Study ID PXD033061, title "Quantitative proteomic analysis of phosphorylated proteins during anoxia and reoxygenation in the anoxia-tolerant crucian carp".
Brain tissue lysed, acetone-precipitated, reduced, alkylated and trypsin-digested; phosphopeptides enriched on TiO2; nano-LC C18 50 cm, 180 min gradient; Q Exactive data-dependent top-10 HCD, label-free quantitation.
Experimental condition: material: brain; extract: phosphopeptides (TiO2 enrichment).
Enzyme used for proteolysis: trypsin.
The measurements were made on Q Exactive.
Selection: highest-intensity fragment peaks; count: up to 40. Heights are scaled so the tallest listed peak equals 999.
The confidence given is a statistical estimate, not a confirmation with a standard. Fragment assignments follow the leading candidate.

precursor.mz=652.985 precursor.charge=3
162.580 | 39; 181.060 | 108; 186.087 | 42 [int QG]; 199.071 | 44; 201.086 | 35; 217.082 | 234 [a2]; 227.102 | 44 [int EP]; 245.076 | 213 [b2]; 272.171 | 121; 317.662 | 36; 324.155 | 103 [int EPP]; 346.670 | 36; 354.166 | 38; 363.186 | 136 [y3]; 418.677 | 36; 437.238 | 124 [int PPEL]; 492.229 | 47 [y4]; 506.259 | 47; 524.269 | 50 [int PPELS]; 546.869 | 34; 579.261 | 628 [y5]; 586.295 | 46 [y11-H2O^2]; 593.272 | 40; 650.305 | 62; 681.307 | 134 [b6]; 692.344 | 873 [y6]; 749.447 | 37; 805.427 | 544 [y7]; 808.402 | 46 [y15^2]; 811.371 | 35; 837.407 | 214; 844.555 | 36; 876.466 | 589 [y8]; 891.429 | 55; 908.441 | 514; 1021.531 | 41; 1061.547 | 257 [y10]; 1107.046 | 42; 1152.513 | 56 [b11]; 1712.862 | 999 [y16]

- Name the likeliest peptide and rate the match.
  DEPPELSQGQALLSESEK
ID confidence: 0.99

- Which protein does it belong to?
  Microtubule-associated protein 1B-like isoform X1 (LOC113066880, A0A6P6ME03, Carassius auratus), residues 1849 to 1866.

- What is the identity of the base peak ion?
  The ion at m/z 1712.862 is y16, corresponding to the last 16 residues (PPELSQGQALLSESEK), charge 1+.